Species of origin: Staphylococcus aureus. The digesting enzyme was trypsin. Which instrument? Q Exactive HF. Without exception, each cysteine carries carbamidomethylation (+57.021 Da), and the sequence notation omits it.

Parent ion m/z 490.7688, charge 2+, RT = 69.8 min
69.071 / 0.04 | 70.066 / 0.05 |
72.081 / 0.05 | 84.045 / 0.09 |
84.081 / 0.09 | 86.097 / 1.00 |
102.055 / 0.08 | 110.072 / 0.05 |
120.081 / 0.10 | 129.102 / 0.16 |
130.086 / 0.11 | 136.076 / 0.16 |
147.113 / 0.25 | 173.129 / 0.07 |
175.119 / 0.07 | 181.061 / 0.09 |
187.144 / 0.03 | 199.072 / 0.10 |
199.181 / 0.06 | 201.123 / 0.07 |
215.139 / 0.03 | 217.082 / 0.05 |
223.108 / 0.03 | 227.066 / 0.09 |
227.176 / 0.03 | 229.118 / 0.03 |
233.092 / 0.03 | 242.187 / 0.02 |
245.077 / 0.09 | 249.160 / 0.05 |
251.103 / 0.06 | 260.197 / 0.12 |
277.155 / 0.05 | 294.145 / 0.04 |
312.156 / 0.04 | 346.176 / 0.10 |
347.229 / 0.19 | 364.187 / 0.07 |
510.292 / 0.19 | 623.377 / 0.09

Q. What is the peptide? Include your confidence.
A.
- EDIIYSLK - high

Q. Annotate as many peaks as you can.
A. 86.097: immonium L/I, 147.113: y1, 510.292: y4, 347.229: y3, 129.102: y1-18, 136.076: immonium Y, 260.197: y2, 130.086: y1-17, 346.176: internal IYS-18, 84.081: immonium K-17, 227.066: b2-18, 84.045: immonium E-18, 245.077: b2, 623.377: y5, 102.055: a1, 364.187: internal IYS, 201.123: internal SL, 173.129: internal SL-28, 251.103: internal YS, 199.181: internal II-28, 217.082: a2, 249.160: internal IY-28, 277.155: internal IY, 233.092: internal YS-18, 223.108: internal YS-28, 229.118: internal DI, 227.176: internal II, 242.187: y2-18

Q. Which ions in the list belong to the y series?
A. y1, y2, y3, y4 and y5.

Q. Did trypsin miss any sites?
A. The peptide contains none.

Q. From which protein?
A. Pyrimidine nucleoside transporter (nupG, A0A8G2MA29), residues 220 to 227 (shared; other genes: 5).